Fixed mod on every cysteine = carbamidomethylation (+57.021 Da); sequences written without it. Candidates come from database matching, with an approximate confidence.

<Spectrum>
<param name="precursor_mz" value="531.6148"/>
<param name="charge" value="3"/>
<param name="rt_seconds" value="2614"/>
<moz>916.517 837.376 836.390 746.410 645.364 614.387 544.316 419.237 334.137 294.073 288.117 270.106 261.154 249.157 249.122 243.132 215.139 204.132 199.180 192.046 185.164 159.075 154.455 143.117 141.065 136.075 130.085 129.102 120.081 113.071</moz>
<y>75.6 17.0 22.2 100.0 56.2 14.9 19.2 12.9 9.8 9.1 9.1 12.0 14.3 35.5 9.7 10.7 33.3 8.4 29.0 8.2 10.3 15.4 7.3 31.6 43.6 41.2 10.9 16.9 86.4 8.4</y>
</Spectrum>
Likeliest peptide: GTEIFEGLTTGRPSK
Match confidence: probable
Modifications: none
Elemental formula: C69H113N19O24
Calculated mass: 1591.8206 Da
Backbone bonds with an ion: 6 of 14
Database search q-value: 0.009
Residues the ladder does not order: G1-T2, I4-E6, G7-L8, G11-K15
Ions assigned:
ion	m/z
y5	544.316
y6	645.364
y7	746.410
y9	916.517
b2	159.075
b3	288.117
y1-H2O	129.102
y1-NH3	130.085
b2-H2O	141.065
b3-H2O	270.106
int(LT)	215.139
int(EI)	243.132
int(FEG)	334.137
immonium F	120.081

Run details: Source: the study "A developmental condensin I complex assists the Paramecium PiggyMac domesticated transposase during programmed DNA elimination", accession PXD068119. The sample derives from Paramecium tetraurelia. The digest was prepared with trypsin. Measured on timsTOF Pro 2.